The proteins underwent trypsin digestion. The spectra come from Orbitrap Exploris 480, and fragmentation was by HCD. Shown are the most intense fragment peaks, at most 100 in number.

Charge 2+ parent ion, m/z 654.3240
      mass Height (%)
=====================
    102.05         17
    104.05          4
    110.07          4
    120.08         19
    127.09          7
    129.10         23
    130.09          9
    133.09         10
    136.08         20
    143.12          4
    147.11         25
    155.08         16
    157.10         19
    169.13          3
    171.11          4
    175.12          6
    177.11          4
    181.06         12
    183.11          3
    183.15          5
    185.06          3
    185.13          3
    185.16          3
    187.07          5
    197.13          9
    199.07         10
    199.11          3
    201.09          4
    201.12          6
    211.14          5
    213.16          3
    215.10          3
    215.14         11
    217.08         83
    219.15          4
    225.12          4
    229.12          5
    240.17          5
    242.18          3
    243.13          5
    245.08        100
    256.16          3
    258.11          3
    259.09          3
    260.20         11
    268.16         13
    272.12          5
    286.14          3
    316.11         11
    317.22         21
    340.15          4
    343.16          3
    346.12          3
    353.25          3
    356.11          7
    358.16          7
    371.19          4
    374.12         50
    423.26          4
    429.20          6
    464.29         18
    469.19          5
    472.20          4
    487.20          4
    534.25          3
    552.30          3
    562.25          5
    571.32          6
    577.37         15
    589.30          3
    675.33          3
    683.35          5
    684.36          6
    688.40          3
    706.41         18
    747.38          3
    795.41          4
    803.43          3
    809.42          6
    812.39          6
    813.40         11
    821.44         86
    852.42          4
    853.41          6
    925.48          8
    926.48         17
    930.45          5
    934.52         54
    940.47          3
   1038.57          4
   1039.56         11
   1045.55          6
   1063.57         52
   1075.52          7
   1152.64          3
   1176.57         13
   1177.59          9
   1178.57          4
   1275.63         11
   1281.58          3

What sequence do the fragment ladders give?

The 2+ precursor ion, m/z 654.3240, has neutral mass 1306.633 Da.

y series from the C-terminal end, starting value H2O + H+ (19.018):
y1 147.11: +128.09 = K
y2 260.20: +113.09 = L/I
y3 317.22: +57.02 = G
y4 464.29: +147.07 = F
y5 577.37: +113.08 = L/I
y6 706.41: +129.04 = E
y7 821.44: +115.03 = D
y8 934.52: +113.08 = L/I
y9 1063.57: +129.05 = E
Step from the last y ion to MH+: 244.07 = tentatively D + E, or M(+15.99) + P, order unknown

b series, N-terminal end first, starting from the mass of a proton (1.007):
b2 245.08: +244.07 = tentatively D + E, or M(+15.99) + P, order unknown
b3 374.12: +129.04 = E
b4 487.20: +113.08 = L/I

What the steps support is (244.07 Da)ELDELFGLK; they leave the rest open. L is written for L/I.

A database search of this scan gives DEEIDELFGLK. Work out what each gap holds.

244.07 = DE (calculated 244.070)
Its calculated mass is 1306.629 Da, and the precursor gives 1306.633.

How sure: 0.99
Fragment ions: Imm-E at 102.05, Imm-F at 120.08, y1-H2O at 129.10, y1-NH3 at 130.09, int. GL-CO at 143.12, y1 at 147.11, int. GL at 171.11, int. ID-CO at 201.12, int. EI-CO at 215.14, a2 at 217.08, int. EI-H2O at 225.12, int. ID at 229.12, int. EI at 243.13, b2 at 245.08, int. EE at 259.09, y2 at 260.20, y3 at 317.22, int. EID-H2O at 340.15, a3 at 346.12, b3-H2O at 356.11, int. EID at 358.16, b3 at 374.12, y4 at 464.29, b4-H2O at 469.19, b4 at 487.20, y5 at 577.37, y6-H2O at 688.40, y6 at 706.41, y7-H2O at 803.43, y7 at 821.44, y8 at 934.52, y9-H2O at 1045.55, y9 at 1063.57
Probably co-isolated: VGVDAEIVTHEWAEYLK (3+, m/z 653.67): b2 at 157.10, b3 at 256.16, b4 at 371.19, y3 at 423.26, y4 at 552.30, b7 at 684.36, y6 at 809.42, y8 at 1075.52, y9 at 1176.57, y10 at 1275.63